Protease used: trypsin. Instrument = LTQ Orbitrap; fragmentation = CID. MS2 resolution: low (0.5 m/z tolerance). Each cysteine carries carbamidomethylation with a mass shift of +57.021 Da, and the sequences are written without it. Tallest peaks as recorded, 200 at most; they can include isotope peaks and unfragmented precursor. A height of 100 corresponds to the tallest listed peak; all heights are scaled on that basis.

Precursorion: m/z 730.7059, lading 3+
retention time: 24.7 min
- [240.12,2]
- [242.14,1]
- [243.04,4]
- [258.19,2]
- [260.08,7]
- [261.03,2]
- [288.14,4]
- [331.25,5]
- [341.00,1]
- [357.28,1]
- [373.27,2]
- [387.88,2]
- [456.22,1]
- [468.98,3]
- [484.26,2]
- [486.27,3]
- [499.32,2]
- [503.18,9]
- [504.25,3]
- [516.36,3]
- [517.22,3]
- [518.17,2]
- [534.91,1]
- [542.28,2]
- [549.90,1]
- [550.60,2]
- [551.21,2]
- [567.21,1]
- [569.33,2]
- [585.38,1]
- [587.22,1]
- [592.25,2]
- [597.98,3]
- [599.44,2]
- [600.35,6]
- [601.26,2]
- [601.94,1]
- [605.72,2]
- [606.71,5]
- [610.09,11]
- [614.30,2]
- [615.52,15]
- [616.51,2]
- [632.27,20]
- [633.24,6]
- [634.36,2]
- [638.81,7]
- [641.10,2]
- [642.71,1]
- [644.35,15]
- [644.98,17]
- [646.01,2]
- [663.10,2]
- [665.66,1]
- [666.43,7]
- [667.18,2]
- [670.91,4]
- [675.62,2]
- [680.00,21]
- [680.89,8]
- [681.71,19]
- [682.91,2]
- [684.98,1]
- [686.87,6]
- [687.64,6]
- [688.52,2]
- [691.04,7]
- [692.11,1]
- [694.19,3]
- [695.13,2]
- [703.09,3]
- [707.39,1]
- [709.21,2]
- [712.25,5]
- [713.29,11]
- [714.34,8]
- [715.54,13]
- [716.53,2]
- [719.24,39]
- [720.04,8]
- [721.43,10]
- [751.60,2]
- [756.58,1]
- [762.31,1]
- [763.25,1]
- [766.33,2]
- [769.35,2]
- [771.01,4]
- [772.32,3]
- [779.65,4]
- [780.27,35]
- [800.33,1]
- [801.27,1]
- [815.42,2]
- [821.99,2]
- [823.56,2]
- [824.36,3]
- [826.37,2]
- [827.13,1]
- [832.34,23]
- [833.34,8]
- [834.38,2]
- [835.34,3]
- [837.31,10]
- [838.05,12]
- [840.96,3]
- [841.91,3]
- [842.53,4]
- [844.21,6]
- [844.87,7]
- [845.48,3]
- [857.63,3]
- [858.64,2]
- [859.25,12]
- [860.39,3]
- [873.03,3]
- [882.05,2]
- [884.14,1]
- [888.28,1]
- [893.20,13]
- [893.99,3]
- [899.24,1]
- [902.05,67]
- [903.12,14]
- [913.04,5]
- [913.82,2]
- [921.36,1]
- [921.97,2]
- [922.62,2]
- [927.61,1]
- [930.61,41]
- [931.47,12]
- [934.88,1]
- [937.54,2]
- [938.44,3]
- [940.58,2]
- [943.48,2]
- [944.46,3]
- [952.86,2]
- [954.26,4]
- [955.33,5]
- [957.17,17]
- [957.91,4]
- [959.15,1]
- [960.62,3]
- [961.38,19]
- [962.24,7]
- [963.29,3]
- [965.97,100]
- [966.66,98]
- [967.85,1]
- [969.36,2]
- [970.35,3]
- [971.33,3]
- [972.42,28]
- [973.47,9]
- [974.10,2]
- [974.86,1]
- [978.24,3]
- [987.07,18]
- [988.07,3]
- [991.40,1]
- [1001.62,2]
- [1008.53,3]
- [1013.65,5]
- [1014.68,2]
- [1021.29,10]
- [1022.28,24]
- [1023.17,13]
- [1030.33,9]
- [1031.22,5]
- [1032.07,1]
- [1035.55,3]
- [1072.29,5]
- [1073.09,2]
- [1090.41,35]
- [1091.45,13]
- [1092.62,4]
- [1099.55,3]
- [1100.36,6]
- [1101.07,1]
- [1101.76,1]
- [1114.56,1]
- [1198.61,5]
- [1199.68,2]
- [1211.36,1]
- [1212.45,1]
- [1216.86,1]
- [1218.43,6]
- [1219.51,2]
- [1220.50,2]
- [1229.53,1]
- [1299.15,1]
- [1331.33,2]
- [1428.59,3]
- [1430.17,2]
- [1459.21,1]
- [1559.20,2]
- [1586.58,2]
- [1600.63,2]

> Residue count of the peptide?
20 residues long.

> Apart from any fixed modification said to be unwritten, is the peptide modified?
No modifications to list.

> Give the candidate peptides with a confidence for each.
MQKEDGGLLKEEVTEGDIAK (99%)

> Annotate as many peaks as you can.
260.08 b2
331.25 y3
503.18 y5
504.25 y5 M+1
610.09 y11^2
615.52 b11^2
632.27 y6
633.24 y6 M+1
644.35 y18^3
666.43 y12^2
680.00 b12^2
780.27 y15^2 or b14^2
832.34 y8
833.34 y8 M+1
837.31 y16^2
859.25 b8
860.39 b8 M+1
873.03 b16^2
902.05 y17^2
930.61 b17^2
957.17 y18-18^2
961.38 y9
962.24 y9 M+1
965.97 y18^2
972.42 b9
973.47 b9 M+1
987.07 b18^2
1022.28 b19^2
1030.33 y19^2
1090.41 y10
1091.45 y10 M+1

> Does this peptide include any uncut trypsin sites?
Yes, 2; the enzyme did not cut after K3 and K10.

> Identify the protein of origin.
Chaperone protein ClpB (clpB, B2UQD4), residues 522 to 541.

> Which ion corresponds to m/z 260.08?
m/z 260.08 corresponds to b2, i.e. the first 2 residues (MQ), charge 1+.